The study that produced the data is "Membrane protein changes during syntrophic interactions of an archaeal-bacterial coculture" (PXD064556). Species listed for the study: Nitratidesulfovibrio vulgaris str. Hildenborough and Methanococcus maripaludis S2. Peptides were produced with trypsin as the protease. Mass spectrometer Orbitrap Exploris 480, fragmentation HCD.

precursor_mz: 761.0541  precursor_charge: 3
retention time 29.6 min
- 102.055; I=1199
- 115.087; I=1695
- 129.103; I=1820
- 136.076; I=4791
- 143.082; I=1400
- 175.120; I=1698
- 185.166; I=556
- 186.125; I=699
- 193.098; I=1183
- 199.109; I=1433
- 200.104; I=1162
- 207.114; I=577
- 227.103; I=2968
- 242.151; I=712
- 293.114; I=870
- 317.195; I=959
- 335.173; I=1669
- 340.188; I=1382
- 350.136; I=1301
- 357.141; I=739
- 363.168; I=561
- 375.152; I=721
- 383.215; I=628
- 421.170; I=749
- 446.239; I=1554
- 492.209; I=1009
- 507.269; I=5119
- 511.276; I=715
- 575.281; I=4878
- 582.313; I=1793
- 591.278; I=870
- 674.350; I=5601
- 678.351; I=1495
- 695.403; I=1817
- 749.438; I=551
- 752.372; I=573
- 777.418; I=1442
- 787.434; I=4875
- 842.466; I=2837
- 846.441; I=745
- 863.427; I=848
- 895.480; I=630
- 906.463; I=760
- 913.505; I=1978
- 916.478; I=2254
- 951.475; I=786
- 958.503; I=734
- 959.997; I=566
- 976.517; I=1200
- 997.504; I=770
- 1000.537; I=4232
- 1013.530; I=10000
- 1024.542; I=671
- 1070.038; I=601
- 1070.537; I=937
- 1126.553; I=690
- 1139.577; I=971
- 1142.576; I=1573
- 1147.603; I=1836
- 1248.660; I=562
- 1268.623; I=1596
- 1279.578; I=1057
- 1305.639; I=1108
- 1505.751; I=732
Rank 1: AAGYEVGKSLYEPELVEEAAR, probability 99%
Modified residues: none
Molecular formula: C101H157N25O35
Theoretical neutral mass: 2280.1274 Da
Mass error: +5.7 ppm
Bond coverage: 17 of 20
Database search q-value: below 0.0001
Neutral mass: 2280.140 Da
Peak identities: 175.120 y1; 317.195 y3; 446.239 y4; 575.281 y5; 674.350 y6; 787.434 y7; 916.478 y8; 1013.530 y9; 507.269 y9²⁺; 1142.576 y10; 1305.639 y11; 1505.751 y13; 895.480 y16²⁺; 959.997 y17²⁺; 1070.038 y19²⁺; 143.082 b2; 200.104 b3; 363.168 b4; 492.209 b5; 591.278 b6; 863.427 b9; 976.517 b10; 1139.577 b11; 1268.623 b12; 951.475 y17-NH3²⁺; 958.503 b10-H2O; 115.087 a2; 335.173 a4; 186.125 int(GK); 199.109 int(EP-CO); 227.103 int(EP); 293.114 int(YE); 340.188 int(PEL); 350.136 int(GYE); 421.170 int(AGYE); 102.055 imm. E; 136.076 imm. Y; 1070.537 y19²⁺ M+1